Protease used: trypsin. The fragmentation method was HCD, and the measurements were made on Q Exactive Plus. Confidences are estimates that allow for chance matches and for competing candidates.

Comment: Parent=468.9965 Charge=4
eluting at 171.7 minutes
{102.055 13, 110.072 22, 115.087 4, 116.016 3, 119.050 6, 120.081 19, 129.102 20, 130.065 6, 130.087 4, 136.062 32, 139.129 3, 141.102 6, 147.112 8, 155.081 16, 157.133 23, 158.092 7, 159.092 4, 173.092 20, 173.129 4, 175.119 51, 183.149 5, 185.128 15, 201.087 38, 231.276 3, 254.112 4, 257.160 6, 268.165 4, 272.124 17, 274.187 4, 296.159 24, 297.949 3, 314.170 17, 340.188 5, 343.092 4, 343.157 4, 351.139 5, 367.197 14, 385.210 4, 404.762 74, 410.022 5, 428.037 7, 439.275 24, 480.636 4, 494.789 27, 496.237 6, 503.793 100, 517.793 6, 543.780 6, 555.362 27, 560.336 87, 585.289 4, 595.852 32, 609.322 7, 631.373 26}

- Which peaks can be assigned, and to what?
  - 102.055: a1+
- 157.133: int AL-CO
- 158.092: y1-NH3+
- 173.092: a2+
- 175.119: y1+
- 185.128: int AL
- 201.087: b2+
- 254.112: int AEA-H2O
- 257.160: y2-NH3+
- 272.124: int AEA
- 274.187: y2+
- 296.159: b3-H2O+
- 314.170: b3+
- 367.197: b4-H2O+
- 385.210: b4+
- 404.762: y7++
- 439.275: y8-H3PO4++
- 496.237: b5-H2O+
- 503.793: y9-H3PO4++
- 543.780: y9-H2O++
- 555.362: y5+
- 560.336: y10-H3PO4++
- 585.289: b6+
- 595.852: y11-H3PO4++
- 609.322: y10++
- 631.373: y12-H3PO4++

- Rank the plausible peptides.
  EALAEAALES[Phospho]PRPALVR
Certainty: 0.99
Runners-up: none

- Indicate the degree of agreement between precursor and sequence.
  m/z calculated: 468.9949. Resulting error: +3.3 ppm.

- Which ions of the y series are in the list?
  y1, y2, y5, y7 and y10.

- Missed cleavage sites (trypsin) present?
  No missed cleavages.